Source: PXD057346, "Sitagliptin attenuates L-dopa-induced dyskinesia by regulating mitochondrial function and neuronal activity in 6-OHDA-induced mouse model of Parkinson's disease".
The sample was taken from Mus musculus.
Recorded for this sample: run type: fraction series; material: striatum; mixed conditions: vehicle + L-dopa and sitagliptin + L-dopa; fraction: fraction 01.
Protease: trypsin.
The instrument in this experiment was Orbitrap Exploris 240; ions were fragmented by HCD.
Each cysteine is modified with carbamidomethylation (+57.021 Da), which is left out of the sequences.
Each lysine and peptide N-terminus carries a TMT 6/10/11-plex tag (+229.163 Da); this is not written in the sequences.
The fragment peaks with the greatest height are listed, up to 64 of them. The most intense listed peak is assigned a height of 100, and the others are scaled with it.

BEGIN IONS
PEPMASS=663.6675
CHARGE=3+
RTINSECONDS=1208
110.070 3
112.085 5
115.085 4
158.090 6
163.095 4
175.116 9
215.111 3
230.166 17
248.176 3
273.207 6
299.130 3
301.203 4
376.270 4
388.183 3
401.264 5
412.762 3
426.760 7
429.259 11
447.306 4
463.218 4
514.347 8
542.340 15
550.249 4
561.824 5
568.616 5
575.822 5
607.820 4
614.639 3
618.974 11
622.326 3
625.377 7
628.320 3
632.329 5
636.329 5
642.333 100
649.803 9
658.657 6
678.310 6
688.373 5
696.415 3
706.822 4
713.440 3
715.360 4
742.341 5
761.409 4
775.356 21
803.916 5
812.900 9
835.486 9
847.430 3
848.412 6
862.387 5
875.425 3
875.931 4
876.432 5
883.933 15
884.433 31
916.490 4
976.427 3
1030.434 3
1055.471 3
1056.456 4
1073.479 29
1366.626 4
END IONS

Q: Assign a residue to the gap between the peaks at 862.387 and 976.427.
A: Here the gap is 114.040, a match for asparagine (N) with its residue mass of 114.043.

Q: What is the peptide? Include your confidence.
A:
#1 AGALM(ox)ARPNSPQSSGSGR [0.99]

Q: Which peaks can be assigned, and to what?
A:
- 112.085: imm(R-NH3)
- 158.090: y1-NH3
- 175.116: y1
- 215.111: y2-NH3
- 230.166: whole tag
- 273.207: a1
- 299.130: int PNS
- 301.203: b1
- 388.183: y8²⁺
- 401.264: a3
- 429.259: b3
- 463.218: y5
- 514.347: a4
- 542.340: b4
- 550.249: y6
- 607.820: b10²⁺
- 625.377: b5-CH4SO
- 642.333: precursor-CH4SO³⁺
- 678.310: y7
- 696.415: b6-CH4SO
- 775.356: y8
- 862.387: y9
- 976.427: y10
- 1055.471: y11-H2O
- 1056.456: y11-NH3
- 1073.479: y11